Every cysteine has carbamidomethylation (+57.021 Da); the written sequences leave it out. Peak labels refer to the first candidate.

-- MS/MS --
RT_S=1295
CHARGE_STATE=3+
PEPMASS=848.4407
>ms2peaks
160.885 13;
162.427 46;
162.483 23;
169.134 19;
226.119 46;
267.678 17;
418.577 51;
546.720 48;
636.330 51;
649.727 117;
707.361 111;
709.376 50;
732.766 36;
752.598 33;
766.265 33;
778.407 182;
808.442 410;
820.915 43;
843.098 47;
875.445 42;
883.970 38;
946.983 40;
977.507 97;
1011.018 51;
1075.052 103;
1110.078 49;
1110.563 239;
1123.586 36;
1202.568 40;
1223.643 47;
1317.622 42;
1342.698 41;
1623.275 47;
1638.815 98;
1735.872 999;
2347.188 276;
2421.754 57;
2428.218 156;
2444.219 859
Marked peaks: 977.51 -> y10+, 1638.82 -> y17+, 1735.87 -> y18+, 1110.08 -> y22++, 2347.19 -> y23+, 2444.22 -> y24+, 808.44 -> b7+, 169.13 -> a2+, 226.12 -> internal-PQ, 709.38 -> internal-PQAQQR
Proposed peptide: VPQAQQRPPPQGGPQQTAASTTAAR
Assignment confidence: 0.90
PTMs: none
Calculated mass: 2542.3000 Da
Error: +0.1 ppm
Explained intensity: 61%
Bond coverage: 6 of 24
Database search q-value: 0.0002
Precursor neutral mass: 2542.300 Da

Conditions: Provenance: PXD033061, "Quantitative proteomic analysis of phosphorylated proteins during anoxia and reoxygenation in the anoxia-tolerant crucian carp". The specimen is from Carassius carassius. Recorded for this sample: material: brain; extract: phosphopeptides (TiO2 enrichment). Peptides were produced with trypsin as the protease. Which instrument? Q Exactive.